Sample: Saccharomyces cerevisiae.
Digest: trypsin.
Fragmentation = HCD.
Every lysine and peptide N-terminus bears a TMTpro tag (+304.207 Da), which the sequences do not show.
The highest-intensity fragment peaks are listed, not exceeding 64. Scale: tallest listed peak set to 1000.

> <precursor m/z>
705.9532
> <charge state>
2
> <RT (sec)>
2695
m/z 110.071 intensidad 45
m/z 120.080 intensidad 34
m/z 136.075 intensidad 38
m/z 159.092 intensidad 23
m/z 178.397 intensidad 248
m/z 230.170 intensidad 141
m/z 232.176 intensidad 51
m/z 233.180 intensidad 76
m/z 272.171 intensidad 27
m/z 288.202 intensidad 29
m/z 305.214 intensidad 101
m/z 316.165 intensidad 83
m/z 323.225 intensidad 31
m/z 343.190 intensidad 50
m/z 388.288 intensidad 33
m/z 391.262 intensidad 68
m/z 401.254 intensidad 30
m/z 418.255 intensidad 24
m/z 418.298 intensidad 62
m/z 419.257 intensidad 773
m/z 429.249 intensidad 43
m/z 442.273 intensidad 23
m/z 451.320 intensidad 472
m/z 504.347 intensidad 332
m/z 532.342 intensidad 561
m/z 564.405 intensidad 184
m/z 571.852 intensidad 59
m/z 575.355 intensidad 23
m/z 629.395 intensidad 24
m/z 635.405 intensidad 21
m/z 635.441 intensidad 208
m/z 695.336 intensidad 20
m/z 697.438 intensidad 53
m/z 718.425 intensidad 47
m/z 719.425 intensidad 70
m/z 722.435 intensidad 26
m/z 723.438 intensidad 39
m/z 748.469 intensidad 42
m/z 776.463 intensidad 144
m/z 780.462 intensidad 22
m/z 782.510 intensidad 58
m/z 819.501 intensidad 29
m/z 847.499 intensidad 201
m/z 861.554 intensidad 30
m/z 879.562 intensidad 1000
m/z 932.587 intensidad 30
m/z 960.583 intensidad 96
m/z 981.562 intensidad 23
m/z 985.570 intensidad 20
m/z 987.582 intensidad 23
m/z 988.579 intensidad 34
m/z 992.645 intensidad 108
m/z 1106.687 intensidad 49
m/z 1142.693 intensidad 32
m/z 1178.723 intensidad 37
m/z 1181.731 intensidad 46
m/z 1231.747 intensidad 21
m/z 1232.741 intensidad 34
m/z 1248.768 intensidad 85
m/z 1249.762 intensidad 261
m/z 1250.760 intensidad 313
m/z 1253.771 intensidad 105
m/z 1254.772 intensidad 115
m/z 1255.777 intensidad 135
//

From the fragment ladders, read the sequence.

Precursor m/z = 705.9532, charge = 2+, neutral mass = 1409.892 Da.

From the C-terminus, the y series, with water plus one proton (19.018) as its origin:
y1 451.320: +432.302 = K(+304.21)
y2 564.405: +113.085 = L/I
y3 635.441: +71.036 = A
y4 782.510: +147.069 = F
y5 879.562: +97.052 = P
y6 992.645: +113.083 = L/I
From the end of the y ladder to the whole peptide (MH+): 418.25 = N with the terminal +304.21

Reading from the N-terminal end, the b series starts at a proton (1.007):
b1 419.257: +418.250 = N with the terminal +304.21
b2 532.342: +113.085 = L/I
b3 629.395: +97.053 = P
b4 776.463: +147.068 = F
b5 847.499: +71.036 = A
b6 960.583: +113.084 = L/I
Interval from the last b ion to the full peptide (MH+ less H2O): 432.31 = K(+304.21)

matched_peptide = NIPFAIK; calculated_mass = 1409.889 Da. These steps cannot tell L from I.

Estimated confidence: 99%
Fragment annotation:
120.08: imm(F)
305.21: cleaved tag
316.17: PFA internal
391.26: a1
419.26: b1
429.25: IPFA internal
451.32: y1
504.35: a2
532.34: b2
564.41: y2
629.40: b3
635.44: y3
697.44: parent-NH3++
748.47: a4
776.46: b4
782.51: y4
819.50: a5
847.50: b5
879.56: y5
932.59: a6
960.58: b6
992.65: y6